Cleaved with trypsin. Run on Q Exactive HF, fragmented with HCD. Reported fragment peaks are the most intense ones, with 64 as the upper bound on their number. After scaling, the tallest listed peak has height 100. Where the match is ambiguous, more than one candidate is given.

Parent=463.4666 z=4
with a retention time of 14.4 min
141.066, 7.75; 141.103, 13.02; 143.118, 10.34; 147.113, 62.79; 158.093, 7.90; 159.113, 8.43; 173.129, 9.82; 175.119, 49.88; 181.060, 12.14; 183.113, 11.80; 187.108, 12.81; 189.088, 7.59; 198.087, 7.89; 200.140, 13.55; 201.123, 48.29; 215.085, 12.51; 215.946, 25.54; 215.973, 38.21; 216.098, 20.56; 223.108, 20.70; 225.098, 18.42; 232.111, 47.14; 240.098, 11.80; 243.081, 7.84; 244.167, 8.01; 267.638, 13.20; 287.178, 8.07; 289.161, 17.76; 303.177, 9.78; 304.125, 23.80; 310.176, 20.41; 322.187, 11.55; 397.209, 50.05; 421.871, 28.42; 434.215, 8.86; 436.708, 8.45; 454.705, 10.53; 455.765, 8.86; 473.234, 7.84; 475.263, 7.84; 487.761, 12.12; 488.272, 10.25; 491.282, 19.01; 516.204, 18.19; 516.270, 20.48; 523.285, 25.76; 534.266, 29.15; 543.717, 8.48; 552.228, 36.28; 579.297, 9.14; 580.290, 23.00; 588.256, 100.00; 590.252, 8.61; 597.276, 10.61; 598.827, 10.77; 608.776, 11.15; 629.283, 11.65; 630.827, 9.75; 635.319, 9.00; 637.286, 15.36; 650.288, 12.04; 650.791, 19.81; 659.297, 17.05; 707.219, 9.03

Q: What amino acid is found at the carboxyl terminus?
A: K = lysine.

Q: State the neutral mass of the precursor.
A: First m/z − 1.00728, then × 4: 1849.837 Da.

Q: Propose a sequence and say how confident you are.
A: C(+57.02)VGRDDREDITHSYK
Chance of being right: 99%
Next best: -

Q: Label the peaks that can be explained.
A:
y1 147.113
y2 310.176
y3 397.209
y4 534.266
y4^2 267.638
y5 635.319
y10^3 421.871
b4 473.234
b5 588.256
b9^2 552.228
b10^2 608.776
b11^2 659.297
b9-17^2 543.717
b11-18^2 650.288
b11-17^2 650.791
a2 232.111
internal DDRE 516.204

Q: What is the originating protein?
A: Protein-glutamine gamma-glutamyltransferase 2 (TGM2, P51176), residues 430 to 444.

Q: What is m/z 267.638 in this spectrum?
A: m/z 267.638: y4^2, the last 4 residues (HSYK), charge 2+.

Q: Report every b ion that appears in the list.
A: b4, b5, b9, b10 and b11.